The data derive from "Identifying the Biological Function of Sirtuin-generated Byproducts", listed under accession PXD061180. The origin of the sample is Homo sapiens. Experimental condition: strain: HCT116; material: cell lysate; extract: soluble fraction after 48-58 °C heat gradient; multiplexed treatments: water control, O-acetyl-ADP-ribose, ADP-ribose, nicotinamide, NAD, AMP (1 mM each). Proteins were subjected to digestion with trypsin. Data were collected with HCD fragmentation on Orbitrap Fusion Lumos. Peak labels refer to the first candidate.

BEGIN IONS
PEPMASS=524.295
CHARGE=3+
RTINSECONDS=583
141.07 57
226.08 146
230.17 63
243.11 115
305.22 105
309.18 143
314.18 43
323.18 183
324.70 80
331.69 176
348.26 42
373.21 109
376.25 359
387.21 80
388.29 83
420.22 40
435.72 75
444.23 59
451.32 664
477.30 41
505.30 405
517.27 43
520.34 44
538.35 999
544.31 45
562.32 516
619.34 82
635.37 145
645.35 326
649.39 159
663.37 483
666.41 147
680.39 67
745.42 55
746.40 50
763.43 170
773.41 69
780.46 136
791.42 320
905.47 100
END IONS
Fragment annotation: y1 451.32 | y2 538.35 | y3 666.41 | y4 780.46 | b1 376.25 | b2 505.30 | b3 562.32 | b4 663.37 | b5 791.42 | b6 905.47 | y2-H2O 520.34 | y3-NH3 649.39 | y3-H2O^2 324.70 | y4-NH3 763.43 | b3-H2O 544.31 | b4-H2O 645.35 | b5-H2O 773.41 | a1 348.26 | a2 477.30 | a4 635.37 | internal QN 243.11 | cleaved tag 305.22
Candidate peptides:
  (tmtpro)-AEGTQNQSK(tmtpro) (confidence 0.99)
Formula: C53[13C]14H113N15[15N]4O23
Calculated mass: 1569.8608 Da
Bond coverage: 8 of 8
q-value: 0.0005
Organism: Homo sapiens